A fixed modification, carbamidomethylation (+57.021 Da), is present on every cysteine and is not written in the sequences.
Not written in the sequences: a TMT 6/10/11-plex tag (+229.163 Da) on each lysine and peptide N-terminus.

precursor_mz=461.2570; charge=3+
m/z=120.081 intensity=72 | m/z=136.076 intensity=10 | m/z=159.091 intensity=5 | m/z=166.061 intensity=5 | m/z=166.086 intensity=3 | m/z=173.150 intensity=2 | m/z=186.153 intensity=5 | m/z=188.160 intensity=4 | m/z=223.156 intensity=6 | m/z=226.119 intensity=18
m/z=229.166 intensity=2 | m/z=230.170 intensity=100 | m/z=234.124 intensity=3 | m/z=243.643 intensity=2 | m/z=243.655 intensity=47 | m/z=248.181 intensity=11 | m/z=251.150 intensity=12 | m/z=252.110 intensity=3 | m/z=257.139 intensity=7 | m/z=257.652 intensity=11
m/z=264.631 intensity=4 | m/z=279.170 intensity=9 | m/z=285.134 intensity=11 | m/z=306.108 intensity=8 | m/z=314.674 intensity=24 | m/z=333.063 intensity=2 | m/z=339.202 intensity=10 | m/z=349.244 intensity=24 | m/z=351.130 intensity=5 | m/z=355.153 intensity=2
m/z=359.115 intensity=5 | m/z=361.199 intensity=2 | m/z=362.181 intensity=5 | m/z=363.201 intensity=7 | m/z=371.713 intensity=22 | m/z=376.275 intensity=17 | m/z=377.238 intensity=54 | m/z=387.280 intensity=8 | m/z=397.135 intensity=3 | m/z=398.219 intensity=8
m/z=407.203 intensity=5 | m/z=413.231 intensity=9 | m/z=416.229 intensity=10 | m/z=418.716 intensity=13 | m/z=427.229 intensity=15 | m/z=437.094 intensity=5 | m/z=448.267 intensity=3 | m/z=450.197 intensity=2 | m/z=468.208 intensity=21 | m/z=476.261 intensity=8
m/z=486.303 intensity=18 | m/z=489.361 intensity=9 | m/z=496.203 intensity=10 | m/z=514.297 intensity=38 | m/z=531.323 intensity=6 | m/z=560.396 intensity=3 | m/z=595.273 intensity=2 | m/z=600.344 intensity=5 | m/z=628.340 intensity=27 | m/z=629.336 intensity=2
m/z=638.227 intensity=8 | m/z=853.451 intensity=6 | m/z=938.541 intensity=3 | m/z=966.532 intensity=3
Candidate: FHNPQIHFL (confidence 99%)
PTMs: only the fixed ones | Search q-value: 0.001 | Species: Homo sapiens | Neutral mass: 1380.749 Da | Cleavage: one end was not made by the enzyme | Residues whose order the peaks leave open: F8-L9
Peak annotations:
m/z 120.081: imm. F
m/z 223.156: internal IH-28
m/z 226.119: internal PQ
m/z 230.170: whole tag
m/z 251.150: internal IH
m/z 252.110: internal HN
m/z 257.139: internal HF-28
m/z 257.652: b2(2+)
m/z 279.170: y2
m/z 285.134: internal HF
m/z 314.674: b3(2+)
m/z 339.202: internal PQI
m/z 349.244: a1
m/z 363.201: b4(2+)
m/z 377.238: b1
m/z 398.219: y3-18
m/z 416.229: y3
m/z 418.716: b5-17(2+)
m/z 427.229: b5(2+)
m/z 476.261: internal PQIH
m/z 486.303: a2
m/z 514.297: b2
m/z 600.344: a3
m/z 628.340: b3
m/z 853.451: b5
m/z 938.541: a6
m/z 966.532: b6

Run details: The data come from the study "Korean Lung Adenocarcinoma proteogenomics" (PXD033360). The sample originates from Homo sapiens. Sample details: material: lung tissue; clinical group: never-smoker lung adenocarcinoma without EGFR or ALK alteration; extract: tryptic peptides, high-pH reversed-phase fraction, global proteome; fraction: 15. enzyme=trypsin. The measurements used Q Exactive as the mass spectrometer and HCD for fragmentation.